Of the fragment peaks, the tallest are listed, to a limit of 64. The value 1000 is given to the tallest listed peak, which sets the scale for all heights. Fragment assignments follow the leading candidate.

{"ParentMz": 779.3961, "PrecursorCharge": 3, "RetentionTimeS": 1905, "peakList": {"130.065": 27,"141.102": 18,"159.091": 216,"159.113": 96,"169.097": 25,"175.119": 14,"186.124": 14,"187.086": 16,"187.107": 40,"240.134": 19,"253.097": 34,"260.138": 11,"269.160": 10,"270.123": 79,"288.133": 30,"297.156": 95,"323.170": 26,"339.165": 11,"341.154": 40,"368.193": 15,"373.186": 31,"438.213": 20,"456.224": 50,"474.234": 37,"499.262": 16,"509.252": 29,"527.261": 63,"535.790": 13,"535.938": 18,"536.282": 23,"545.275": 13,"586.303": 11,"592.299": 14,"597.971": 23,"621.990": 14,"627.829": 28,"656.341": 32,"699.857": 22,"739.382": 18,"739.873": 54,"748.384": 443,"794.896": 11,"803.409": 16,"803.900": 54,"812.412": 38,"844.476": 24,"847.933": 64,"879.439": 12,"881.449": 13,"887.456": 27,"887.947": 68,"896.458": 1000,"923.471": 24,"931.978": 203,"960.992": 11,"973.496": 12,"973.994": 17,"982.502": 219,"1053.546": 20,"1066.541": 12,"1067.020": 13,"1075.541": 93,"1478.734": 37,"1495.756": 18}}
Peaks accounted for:
175.119 y1 +R
844.476 y7
535.790 y9 2+ +PE
627.829 y11 2+ +PS
656.341 y12 2+ +G
699.857 y13 2+ +S
1495.756 y14 +P
748.384 y14 2+
812.412 y15 2+ +Q
847.933 y16 2+ +A
896.458 y17 2+ +P
931.978 y18 2+ +A
982.502 y19 2+ +T
1075.541 y20 2+ +W
187.107 b2 +SV
373.186 b3 +W
474.234 b4 +T
545.275 b5 +A
586.303 y5-NH3
1053.546 y9-NH3
1478.734 y14-NH3
739.382 y14-H2O 2+
739.873 y14-NH3 2+
803.409 y15-H2O 2+
803.900 y15-NH3 2+
887.456 y17-H2O 2+
887.947 y17-NH3 2+
923.471 y18-NH3 2+
973.496 y19-H2O 2+
973.994 y19-NH3 2+
1066.541 y20-H2O 2+
1067.020 y20-NH3 2+
169.097 b2-H2O
456.224 b4-H2O
527.261 b5-H2O
159.113 a2
240.134 int APA
260.138 int WT-CO
270.123 int WT-H2O
288.133 int WT
297.156 int PAQ
339.165 int PSGP
368.193 int APAQ
159.091 imm. W
Plausible peptides: {"SVWTAPAQPSGPSPELQGQRSR": "firm, 99%"}
Molecular formula: C100H158N32O33; Mass error: -0.2 ppm; Residues the ladder does not order: S1-V2, P12-S13, P14-E15, L16-S21

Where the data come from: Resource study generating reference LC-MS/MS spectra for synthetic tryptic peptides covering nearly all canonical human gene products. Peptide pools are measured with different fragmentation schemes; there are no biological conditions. Fragmentation technique: HCD. These are synthetic peptides, not a digest.